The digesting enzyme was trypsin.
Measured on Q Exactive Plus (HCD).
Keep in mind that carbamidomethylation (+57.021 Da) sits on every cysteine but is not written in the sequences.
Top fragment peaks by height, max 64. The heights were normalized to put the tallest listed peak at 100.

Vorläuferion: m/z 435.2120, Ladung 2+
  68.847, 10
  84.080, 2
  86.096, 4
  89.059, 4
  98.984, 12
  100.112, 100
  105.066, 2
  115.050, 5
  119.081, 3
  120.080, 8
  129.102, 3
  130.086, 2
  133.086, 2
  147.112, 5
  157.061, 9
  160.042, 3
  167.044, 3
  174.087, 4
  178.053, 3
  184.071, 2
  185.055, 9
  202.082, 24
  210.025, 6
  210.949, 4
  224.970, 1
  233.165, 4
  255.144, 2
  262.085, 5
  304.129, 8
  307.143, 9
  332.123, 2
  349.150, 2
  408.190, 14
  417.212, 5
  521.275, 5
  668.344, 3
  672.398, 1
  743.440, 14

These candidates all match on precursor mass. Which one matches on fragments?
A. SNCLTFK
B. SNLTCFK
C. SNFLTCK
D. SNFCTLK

Answer: C
Matched b and y ions: 3 for A, 3 for B, 7 for C and 5 for D.

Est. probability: 0.99
Identified fragments:
| m/z | ion |
|---|---|
| 84.080 | immonium K-NH3 |
| 86.096 | immonium L/I |
| 120.080 | immonium F |
| 129.102 | y1-H2O |
| 130.086 | y1-NH3 |
| 147.112 | y1 |
| 174.087 | a2 |
| 184.071 | b2-H2O |
| 185.055 | b2-NH3 |
| 202.082 | b2 |
| 307.143 | y2 |
| 332.123 | b3-NH3 |
| 349.150 | b3 |
| 408.190 | y3 |
| 521.275 | y4 |
| 668.344 | y5 |